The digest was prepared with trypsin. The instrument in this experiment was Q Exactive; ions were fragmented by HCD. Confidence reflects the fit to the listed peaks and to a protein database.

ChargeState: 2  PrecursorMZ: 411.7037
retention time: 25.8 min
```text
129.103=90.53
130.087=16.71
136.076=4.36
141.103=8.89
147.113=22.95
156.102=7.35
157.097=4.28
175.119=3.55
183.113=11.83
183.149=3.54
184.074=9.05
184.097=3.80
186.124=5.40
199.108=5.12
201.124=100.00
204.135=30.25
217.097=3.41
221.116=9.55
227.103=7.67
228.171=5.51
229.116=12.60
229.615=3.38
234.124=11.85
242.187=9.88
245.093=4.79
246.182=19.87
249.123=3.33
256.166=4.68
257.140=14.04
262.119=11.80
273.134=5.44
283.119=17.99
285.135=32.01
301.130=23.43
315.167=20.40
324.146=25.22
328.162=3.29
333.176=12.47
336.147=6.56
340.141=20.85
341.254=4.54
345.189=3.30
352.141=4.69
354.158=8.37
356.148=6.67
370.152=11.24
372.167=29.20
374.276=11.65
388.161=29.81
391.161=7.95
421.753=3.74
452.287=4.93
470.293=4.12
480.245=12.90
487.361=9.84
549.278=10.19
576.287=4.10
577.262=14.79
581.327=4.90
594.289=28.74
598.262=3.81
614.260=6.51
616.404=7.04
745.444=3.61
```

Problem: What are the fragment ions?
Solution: 147.113 -> y1; 204.135 -> y2; 333.176 -> y3; 480.245 -> y4; 594.289 -> y5; 229.116 -> b2; 129.103 -> y1-H2O; 130.087 -> y1-NH3; 186.124 -> y2-H2O; 577.262 -> y5-NH3; 201.124 -> a2; 315.167 -> a3; 391.161 -> NFQ(deam) internal

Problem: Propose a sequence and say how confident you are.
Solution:
#1 DLNFQ(deam)GK [99%]

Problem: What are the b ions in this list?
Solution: b2.

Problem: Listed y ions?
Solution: y1, y2, y3, y4 and y5.

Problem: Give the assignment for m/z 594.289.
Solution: At m/z 594.289: y5, corresponding to the last 5 residues (NFQGK), charge 1+.